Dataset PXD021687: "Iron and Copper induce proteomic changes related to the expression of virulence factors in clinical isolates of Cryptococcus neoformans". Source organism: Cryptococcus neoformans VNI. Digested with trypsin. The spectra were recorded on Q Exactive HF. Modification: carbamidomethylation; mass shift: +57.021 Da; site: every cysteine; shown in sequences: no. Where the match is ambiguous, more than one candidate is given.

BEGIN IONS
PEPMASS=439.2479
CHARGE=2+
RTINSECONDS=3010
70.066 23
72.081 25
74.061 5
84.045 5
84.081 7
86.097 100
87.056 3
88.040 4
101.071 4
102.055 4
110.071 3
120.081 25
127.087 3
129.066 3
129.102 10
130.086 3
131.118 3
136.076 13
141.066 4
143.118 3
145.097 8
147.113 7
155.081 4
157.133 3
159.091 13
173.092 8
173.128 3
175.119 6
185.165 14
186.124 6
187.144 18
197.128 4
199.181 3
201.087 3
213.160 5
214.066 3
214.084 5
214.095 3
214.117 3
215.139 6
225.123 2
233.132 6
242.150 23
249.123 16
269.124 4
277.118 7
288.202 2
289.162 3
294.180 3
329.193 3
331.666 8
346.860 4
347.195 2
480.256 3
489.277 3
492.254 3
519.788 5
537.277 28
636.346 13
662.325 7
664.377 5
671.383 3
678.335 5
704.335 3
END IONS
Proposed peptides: {"GAIVGFSRA": 0.95}
Chemical formula: C39H64N12O11
Intensity explained: 45%
Backbone bonds with an ion: 4 of 8
From protein: Glucose and ribitol dehydrogenase (CNAG_00984, J9VLN0)
Location: 216-224
Taxon: Cryptococcus neoformans
Measured neutral mass: 876.481 Da
Residues the ladder does not order: G1-A2, F6-A9
Explained peaks:
480.256,y4
537.277,y5
636.346,y6
129.066,b2
242.150,b3
101.071,a2
185.165,int. IV-CO
213.160,int. IV
72.081,immonium V
86.097,immonium L/I
120.081,immonium F